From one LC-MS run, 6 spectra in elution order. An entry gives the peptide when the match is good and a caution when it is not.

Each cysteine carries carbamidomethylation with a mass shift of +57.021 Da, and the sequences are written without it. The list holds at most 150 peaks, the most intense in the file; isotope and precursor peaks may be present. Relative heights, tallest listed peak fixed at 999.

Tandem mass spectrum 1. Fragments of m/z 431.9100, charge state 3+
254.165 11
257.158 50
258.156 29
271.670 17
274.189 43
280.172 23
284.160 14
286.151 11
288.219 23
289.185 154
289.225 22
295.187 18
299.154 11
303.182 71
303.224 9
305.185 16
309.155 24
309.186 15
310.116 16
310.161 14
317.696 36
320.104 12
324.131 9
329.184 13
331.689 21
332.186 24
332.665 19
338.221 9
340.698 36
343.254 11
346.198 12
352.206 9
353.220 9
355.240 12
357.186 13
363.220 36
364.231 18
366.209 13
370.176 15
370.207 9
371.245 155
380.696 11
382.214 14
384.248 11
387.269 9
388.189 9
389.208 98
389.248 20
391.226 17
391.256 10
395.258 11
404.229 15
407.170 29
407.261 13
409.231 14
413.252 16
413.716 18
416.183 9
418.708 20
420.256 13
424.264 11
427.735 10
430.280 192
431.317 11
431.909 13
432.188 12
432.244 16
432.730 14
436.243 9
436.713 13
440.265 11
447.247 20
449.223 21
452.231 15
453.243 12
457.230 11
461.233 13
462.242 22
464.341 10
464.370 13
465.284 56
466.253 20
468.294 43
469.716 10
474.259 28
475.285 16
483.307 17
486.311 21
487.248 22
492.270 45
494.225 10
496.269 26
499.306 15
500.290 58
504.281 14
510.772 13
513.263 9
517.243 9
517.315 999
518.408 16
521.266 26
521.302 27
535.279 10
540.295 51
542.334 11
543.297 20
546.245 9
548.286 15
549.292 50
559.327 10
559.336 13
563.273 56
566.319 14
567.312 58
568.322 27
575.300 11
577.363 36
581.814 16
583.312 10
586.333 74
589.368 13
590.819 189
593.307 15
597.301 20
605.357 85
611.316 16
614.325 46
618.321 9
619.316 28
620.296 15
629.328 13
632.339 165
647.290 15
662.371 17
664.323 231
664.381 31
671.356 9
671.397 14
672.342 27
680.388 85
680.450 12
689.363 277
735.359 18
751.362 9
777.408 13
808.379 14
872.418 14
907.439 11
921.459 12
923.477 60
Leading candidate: ITRPHGN(+0.98)SGVVR - 99%
Monoisotopic mass: 1292.6949 Da
Bonds covered: 10 of 11
Protein: Predicted protein (F2D6E9)
Precursor neutral mass: 1292.708 Da
Assigned peaks: 254.165 int. RP; 258.156 int. TR; 274.189 y2; 303.182 b5(2+); 310.116 int. HGN(+0.98); 331.689 b6(2+); 371.245 b3; 380.696 b7-17(2+); 389.208 b7(2+); 391.226 int. RPH; 407.170 int. PHGN(+0.98); 413.252 y4-17; 413.716 y8(2+); 430.280 y4; 431.909 prec(3+); 432.244 prec(3+) M+1; 452.231 b9-18(2+); 453.243 y9-18(2+); 461.233 b9(2+); 462.242 y9(2+); 468.294 b4; 492.270 int. TRPH; 499.306 y5-18; 500.290 y5-17; 510.772 b10(2+); 517.315 y5; 540.295 y10(2+); 577.363 a5; 581.814 y11-18(2+); 590.819 y11(2+); 605.357 b5; 614.325 y6-18; 632.339 y6; 662.371 b6; 671.356 y7-18; 672.342 y7-17; 689.363 y7; 777.408 b7; 921.459 b9; 923.477 y9

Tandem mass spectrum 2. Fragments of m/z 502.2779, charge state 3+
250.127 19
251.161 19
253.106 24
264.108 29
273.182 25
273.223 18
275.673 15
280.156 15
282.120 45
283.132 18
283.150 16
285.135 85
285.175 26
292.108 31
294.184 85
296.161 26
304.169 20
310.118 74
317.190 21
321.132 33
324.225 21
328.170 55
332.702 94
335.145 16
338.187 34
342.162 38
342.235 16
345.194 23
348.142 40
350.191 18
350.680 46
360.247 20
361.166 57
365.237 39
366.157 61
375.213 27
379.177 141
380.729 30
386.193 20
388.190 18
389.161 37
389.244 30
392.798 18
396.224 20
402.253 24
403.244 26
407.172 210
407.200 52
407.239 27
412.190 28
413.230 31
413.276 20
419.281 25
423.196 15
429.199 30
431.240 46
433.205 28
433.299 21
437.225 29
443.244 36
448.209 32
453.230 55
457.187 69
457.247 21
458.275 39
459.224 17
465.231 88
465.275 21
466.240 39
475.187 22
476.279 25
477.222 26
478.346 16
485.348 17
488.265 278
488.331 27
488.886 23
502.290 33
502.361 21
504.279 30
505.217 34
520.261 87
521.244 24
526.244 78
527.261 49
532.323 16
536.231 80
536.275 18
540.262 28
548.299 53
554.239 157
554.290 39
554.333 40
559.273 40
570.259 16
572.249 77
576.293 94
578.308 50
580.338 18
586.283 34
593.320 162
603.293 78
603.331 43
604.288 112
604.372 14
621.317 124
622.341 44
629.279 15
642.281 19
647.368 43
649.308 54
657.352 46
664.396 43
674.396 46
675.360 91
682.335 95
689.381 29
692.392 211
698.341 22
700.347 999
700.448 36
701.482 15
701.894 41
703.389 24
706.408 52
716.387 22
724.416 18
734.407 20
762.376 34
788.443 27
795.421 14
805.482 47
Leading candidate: VKHNNVIPN(+0.98)GHFK - 90%
Monoisotopic mass: 1503.7946 Da
Bonds covered: 9 of 12
Protein: 60S ribosomal protein L13 (F2DVU2)
Precursor neutral mass: 1503.812 Da
Assigned peaks: 294.184 y2; 310.118 int. N(+0.98)GH; 338.187 b6-17(2+); 342.162 y6-17(2+); 350.680 y6(2+); 365.237 b3; 366.157 int. HNN; 403.244 b7(2+); 407.172 int. PN(+0.98)GH; 413.230 y3-18; 431.240 y3; 457.187 int. N(+0.98)GHF; 488.265 y4; 554.239 int. PN(+0.98)GHF; 576.293 b5-17; 593.320 b5; 603.293 y5; 664.396 a6; 675.360 b6-17; 692.392 b6; 700.347 y6; 703.389 y12(2+); 788.443 b7-17; 805.482 b7

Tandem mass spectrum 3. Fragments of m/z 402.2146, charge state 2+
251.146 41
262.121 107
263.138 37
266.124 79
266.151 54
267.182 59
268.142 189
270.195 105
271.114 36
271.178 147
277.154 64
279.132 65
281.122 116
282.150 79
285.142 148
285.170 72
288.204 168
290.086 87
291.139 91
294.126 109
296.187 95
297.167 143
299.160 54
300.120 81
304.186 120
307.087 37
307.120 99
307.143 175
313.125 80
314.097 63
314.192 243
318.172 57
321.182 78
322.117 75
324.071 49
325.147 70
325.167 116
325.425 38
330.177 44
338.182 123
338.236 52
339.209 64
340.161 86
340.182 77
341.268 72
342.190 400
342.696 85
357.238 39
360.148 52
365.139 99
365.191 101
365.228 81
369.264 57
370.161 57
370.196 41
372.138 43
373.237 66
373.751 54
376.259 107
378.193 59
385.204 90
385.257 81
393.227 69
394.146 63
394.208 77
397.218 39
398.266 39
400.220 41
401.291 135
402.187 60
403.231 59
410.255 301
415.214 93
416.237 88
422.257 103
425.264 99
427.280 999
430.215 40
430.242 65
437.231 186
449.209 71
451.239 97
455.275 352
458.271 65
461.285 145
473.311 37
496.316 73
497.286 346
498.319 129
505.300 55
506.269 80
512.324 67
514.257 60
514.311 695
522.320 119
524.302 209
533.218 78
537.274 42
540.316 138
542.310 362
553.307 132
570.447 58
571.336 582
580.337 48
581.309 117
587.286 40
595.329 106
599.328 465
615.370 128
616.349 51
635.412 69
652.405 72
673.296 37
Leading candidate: RQGISGW - 90%
Monoisotopic mass: 802.4086 Da
Bonds covered: 5 of 6
Protein: Stem 28 kDa glycoprotein (LOC123449954, A0A8I6YBA2)
Precursor neutral mass: 802.415 Da
Assigned peaks: 262.121 y2; 268.142 b2-17; 285.170 b2; 314.192 a3; 325.167 b3-17; 342.190 b3; 427.280 a4; 455.275 b4; 514.311 a5; 524.302 b5-18; 542.310 b5; 571.336 a6; 581.309 b6-18; 599.328 b6

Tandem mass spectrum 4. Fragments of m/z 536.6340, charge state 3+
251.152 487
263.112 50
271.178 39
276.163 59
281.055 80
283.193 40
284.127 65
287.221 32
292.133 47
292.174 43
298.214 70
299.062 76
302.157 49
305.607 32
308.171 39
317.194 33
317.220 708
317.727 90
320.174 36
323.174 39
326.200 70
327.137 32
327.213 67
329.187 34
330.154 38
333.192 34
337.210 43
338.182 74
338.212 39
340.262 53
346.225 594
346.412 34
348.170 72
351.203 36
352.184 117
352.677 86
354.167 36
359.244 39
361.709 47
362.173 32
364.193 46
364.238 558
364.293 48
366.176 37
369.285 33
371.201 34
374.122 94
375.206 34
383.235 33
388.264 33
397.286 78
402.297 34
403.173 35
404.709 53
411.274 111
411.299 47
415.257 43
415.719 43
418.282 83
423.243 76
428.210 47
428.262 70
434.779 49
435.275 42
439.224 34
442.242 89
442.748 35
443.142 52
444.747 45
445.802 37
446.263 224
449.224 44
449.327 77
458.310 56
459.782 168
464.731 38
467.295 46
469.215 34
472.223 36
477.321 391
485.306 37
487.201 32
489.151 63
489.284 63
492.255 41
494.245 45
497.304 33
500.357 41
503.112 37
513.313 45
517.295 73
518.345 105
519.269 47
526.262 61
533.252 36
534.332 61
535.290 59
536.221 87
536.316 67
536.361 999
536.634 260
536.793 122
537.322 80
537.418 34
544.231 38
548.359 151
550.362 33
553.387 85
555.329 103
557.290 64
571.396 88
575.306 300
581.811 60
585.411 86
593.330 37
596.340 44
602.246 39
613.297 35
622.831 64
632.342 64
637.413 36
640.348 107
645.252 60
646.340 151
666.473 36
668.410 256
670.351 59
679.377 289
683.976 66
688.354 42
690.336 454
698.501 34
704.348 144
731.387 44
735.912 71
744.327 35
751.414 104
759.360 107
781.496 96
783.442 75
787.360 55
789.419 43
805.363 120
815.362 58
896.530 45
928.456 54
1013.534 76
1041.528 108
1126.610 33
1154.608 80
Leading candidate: HLLLAVRN(+0.98)DEELGK - 99%
Monoisotopic mass: 1606.8679 Da
Bonds covered: 11 of 13
Precursor neutral mass: 1606.880 Da
Assigned peaks: 251.152 b2; 298.214 int. LLA; 317.220 y3; 327.213 int. AVR; 340.262 int. LLL; 346.225 b3-18; 364.238 b3; 374.122 int. DEE; 397.286 int. LLAV; 411.299 int. LLLA; 442.242 int. AVRN(+0.98); 446.263 y4; 449.327 a4; 459.782 b8(2+); 472.223 y8-18(2+); 477.321 b4; 489.151 int. N(+0.98)DEE; 517.295 b9(2+); 536.634 prec(3+); 548.359 b5; 557.290 y5-18; 575.306 y5; 581.811 b10(2+); 622.831 y11(2+); 646.340 b11(2+); 679.377 y12(2+); 690.336 y6; 731.387 b13(2+); 735.912 y13(2+); 787.360 y7-18; 805.363 y7

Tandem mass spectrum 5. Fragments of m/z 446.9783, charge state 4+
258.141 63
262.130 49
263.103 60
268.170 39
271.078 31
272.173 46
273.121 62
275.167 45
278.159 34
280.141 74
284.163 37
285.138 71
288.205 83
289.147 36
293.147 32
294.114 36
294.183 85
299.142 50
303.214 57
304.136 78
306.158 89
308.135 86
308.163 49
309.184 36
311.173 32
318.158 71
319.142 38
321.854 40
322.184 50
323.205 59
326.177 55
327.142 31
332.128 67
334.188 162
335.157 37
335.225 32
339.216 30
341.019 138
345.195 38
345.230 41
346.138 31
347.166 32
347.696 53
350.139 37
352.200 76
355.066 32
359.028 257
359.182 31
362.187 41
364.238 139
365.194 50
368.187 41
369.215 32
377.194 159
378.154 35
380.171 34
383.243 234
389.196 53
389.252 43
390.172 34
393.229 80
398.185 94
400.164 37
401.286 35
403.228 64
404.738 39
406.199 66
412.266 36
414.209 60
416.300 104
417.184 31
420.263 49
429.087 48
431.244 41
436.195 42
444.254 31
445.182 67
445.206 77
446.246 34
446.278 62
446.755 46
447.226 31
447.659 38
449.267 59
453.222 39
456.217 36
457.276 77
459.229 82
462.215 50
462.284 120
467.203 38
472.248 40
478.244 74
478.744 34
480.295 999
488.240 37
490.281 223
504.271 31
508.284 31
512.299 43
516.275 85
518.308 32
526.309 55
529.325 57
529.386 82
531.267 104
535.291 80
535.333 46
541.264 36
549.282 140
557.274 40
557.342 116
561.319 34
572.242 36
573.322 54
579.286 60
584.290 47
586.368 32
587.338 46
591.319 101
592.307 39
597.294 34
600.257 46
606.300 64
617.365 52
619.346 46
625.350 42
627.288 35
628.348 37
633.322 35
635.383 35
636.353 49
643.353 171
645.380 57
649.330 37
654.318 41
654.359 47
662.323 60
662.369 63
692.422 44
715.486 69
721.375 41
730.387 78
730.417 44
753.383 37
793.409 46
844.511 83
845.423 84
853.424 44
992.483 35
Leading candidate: MATPHAALFDSYPHVK - 90%
Monoisotopic mass: 1783.8716 Da
Bonds covered: 7 of 15
Precursor neutral mass: 1783.884 Da
Assigned peaks: 280.141 int. HAA; 304.136 b3; 306.158 int. PHA; 322.184 y5(2+); 332.128 int. FDS-18; 334.188 int. PHV; 350.139 int. FDS; 377.194 int. PHAA; 383.243 y3; 393.229 int. HAAL; 398.185 int. YPH; 414.209 y7-18(2+); 447.226 int. ALFD; 462.284 y4-18; 480.295 y4; 488.240 y8-17(2+); 490.281 int. PHAAL; 643.353 y5; 730.387 y6; 793.409 b8; 845.423 y7; 992.483 y8

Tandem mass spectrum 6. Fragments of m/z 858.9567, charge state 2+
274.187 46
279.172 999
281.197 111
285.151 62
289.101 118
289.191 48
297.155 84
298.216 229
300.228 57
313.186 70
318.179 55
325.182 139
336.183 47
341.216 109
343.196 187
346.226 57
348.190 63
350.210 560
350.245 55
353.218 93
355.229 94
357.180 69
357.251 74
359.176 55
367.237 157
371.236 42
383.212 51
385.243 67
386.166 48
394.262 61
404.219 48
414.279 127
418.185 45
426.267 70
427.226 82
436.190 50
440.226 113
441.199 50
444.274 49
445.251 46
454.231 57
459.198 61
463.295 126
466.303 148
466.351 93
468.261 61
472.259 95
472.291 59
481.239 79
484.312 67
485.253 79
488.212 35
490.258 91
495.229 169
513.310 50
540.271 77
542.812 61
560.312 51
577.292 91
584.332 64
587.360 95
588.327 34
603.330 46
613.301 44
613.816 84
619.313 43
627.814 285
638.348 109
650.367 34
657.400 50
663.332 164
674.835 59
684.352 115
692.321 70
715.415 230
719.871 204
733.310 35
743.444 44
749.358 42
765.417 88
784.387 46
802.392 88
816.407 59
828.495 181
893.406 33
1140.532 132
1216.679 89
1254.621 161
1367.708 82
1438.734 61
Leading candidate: LGATFSSHPNELIALF - 55% / none of these - 45%
Precursor neutral mass: 1715.899 Da
Assigned peaks: 279.172 y2; 298.216 int. LIA; 325.182 b4-18; 343.196 b4; 350.210 y3; 357.180 int. NEL; 454.231 int. PNEL; 459.198 int. FSSH; 463.295 y4; 472.259 b5-18; 490.258 b5; 577.292 b6; 627.814 b12(2+); 638.348 int. PNELIA; 684.352 b13(2+); 719.871 b14(2+); 1254.621 b12; 1367.708 b13; 1438.734 b14

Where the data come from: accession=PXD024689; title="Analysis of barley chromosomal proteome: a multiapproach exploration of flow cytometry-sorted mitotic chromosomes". This sample is of Hordeum vulgare origin. Experimental condition: strain: Morex. The digesting enzyme was trypsin. Acquisition instrument: maXis.